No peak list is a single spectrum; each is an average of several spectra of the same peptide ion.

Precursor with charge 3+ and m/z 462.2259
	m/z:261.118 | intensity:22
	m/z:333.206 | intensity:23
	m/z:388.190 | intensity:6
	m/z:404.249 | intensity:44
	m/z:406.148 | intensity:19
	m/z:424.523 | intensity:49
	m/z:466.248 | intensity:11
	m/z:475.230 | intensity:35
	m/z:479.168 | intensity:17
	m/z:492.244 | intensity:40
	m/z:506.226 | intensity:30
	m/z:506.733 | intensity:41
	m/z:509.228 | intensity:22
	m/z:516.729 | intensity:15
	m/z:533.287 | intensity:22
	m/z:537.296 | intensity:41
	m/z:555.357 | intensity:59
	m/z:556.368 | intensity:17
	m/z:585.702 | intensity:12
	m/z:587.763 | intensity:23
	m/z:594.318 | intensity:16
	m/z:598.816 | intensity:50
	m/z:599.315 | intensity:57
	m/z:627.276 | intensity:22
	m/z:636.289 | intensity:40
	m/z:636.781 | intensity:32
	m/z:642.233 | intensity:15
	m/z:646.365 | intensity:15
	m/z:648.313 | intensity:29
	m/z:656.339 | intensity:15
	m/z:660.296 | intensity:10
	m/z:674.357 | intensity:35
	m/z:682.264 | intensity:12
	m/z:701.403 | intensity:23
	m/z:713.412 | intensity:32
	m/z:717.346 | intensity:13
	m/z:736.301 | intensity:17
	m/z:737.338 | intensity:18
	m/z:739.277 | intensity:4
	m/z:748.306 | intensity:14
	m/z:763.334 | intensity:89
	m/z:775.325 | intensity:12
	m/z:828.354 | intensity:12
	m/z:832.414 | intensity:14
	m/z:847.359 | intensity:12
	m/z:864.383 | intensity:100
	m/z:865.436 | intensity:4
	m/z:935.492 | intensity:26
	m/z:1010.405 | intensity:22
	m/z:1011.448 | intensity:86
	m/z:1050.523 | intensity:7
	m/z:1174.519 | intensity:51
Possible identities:
  LPYFTDDEKEK	99%
Modifications: none
Elemental formula: C63H93N13O22
Monoisotopic mass: 1383.6558 Da
Intensity explained: 48%
Bond coverage: 8 of 10
Matched peaks: y7 864.38, y6 763.33, y8 1011.45, y9 1174.52, y10+++ 424.52, y3 404.25, y10++ 636.29, y10++ isotope 636.78, y8++ 506.23, y5 648.31, y9++ 587.76, y10-H2O++ 627.28, y4 533.29, int. PYFT 509.23, b6 737.34, int. FTDD 479.17, y7-NH3 847.36, int. PYFTDD 739.28

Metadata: Taxon: Zea mays. Fragmentation used: CID.